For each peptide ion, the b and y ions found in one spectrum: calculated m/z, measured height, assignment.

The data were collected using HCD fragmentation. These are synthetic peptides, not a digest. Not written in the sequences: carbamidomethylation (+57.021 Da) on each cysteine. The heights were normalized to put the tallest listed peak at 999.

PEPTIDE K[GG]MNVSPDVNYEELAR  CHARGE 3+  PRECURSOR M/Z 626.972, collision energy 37
175.119 789 y1
246.156 200 y2
359.240 290 y3
374.186 150 b2
488.283 819 y4
587.297 529 b4
617.325 999 y5
674.329 569 b5
780.389 899 y6
886.409 430 b7
894.432 849 y7
985.477 110 b8
993.500 280 y8
1108.527 230 y9
1205.580 220 y10

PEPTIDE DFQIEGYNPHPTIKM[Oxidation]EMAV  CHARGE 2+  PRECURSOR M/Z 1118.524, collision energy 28
263.103 259 b2
391.161 999 b3
504.245 370 b4
633.288 185 b5
690.309 111 b6
724.337 185 y6
802.384 111 y14²⁺
853.373 185 b7
866.905 148 y15²⁺
894.425 111 b15²⁺
923.447 148 y16²⁺
958.946 222 b16²⁺
1024.466 185 b17²⁺
1035.521 407 y9
1059.985 148 b18²⁺
1061.011 148 y18²⁺
1201.527 259 b10
1269.633 185 y11
1383.676 111 y12
1512.712 111 b13

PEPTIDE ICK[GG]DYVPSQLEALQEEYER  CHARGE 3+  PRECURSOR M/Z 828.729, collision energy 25
175.119 80 y1
274.122 90 b2
304.162 70 y2
427.188 30 y6²⁺
447.213 10 b6²⁺
467.225 140 y3
483.730 50 y7²⁺
495.739 10 b7²⁺
516.260 60 b3
519.249 20 y8²⁺
539.255 20 b8²⁺
583.770 10 y9²⁺
596.267 210 y4
603.285 90 b9²⁺
631.287 60 b4
640.312 30 y10²⁺
659.827 110 b10²⁺
704.341 40 y11²⁺
724.348 90 b11²⁺
725.310 440 y5
759.867 80 b12²⁺
794.350 130 b5
796.384 679 y13²⁺
816.409 20 b13²⁺
845.918 50 y14²⁺
853.369 739 y6
893.419 999 b6
966.453 539 y7
990.471 30 b7
1037.490 589 y8
1077.503 50 b8
1106.032 70 y17²⁺
1166.532 559 y9
1186.047 30 y18²⁺
1205.562 140 b9
1279.616 240 y10
1318.646 40 b10
1407.675 30 y11
1447.689 20 b11
1494.707 30 y12
1518.726 30 b12
1591.760 80 y13
1631.810 20 b13

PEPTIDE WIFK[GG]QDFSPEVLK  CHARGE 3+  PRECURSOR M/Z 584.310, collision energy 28
147.113 120 y1
260.197 150 y2
293.184 200 y5²⁺
300.171 400 b2
336.700 70 y6²⁺
345.192 60 b4²⁺
359.265 100 y3
409.221 10 b5²⁺
410.234 40 y7²⁺
447.239 80 b3
466.735 50 b6²⁺
488.308 50 y4
583.785 10 b8²⁺
585.361 969 y5
652.846 250 y10²⁺
672.393 759 y6
689.377 70 b4
726.380 999 y11²⁺
746.367 40 b11²⁺
782.922 210 y12²⁺
817.436 20 b5
819.461 420 y7
932.462 60 b6
934.488 380 y8
1062.547 290 y9
1079.531 10 b7
1166.563 10 b8
1304.684 10 y10